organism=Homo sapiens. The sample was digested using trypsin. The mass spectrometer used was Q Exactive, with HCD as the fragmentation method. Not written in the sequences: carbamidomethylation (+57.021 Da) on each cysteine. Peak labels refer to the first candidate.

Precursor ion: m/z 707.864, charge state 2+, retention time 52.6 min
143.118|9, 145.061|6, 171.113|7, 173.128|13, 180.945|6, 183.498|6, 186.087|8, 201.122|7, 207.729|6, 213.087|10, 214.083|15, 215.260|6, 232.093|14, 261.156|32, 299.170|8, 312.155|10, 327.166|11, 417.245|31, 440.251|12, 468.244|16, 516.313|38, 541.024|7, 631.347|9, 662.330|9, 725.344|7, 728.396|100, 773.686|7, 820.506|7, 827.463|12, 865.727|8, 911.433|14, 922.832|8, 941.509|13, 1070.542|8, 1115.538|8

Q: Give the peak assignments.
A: {"728.396": "y7", "516.313": "y5", "261.156": "y2", "417.245": "y4", "468.244": "int(PN[+0.9840]VGV)", "214.083": "b3-H2O", "232.093": "b3", "941.509": "y9", "173.128": "int(SL-CO)", "827.463": "y8", "327.166": "b4-H2O", "213.087": "int(PN[+0.9840])", "312.155": "int(VPN[+0.9840])", "631.347": "y6", "1070.542": "y10", "201.122": "int(SL)", "145.061": "b2"}

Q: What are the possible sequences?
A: SGSLENVPN[+0.9840]VGVNK
Match probability: 98%
Runners-up: none close

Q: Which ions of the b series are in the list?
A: b2 and b3.